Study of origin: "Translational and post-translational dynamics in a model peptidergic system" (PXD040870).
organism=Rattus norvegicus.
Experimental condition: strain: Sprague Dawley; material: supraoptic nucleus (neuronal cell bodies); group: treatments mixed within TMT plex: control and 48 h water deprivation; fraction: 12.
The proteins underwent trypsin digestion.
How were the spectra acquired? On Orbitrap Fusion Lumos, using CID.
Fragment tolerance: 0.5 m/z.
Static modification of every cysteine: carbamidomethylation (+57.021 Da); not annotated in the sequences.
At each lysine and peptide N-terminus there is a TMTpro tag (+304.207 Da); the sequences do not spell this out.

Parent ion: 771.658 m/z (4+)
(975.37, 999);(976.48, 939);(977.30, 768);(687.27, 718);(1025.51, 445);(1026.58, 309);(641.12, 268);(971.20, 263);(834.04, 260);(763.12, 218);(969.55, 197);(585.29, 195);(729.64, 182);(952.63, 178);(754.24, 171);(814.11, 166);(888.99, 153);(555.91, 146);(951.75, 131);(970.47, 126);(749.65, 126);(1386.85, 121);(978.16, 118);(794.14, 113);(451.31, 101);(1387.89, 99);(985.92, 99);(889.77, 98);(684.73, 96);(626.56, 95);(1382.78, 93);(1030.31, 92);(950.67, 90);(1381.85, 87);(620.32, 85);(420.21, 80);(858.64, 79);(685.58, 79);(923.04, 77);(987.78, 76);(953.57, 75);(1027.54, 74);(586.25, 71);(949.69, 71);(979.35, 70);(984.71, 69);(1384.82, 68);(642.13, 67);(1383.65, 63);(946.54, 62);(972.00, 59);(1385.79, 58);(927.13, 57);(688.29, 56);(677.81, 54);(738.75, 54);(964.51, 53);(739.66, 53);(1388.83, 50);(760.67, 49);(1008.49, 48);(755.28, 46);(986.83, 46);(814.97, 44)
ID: DKEEEEEEKPGTGQPAGANR - confident
Monoisotopic mass: 3082.5989 Da
Bonds covered: 8 of 19
Taxon: Rattus norvegicus
Stretches of unproven order: K2-E4, P10-Q14, P15-R20
Assignments: 420.21 is b1, 555.91 is b4(2+), 585.29 is y6, 586.25 is y6 iso1, 620.32 is b5(2+), 684.73 is b6(2+), 729.64 is y12(2+), 749.65 is b7(2+), 794.14 is y13(2+), 814.11 is b8(2+), 834.04 is b14(3+), 858.64 is y14(2+), 888.99 is y19(3+), 923.04 is y15(2+), 964.51 is b3-17, 987.78 is y16(2+), 1008.49 is y11-17, 1025.51 is y11, 1026.58 is y11 iso1, 1030.31 is b9(2+)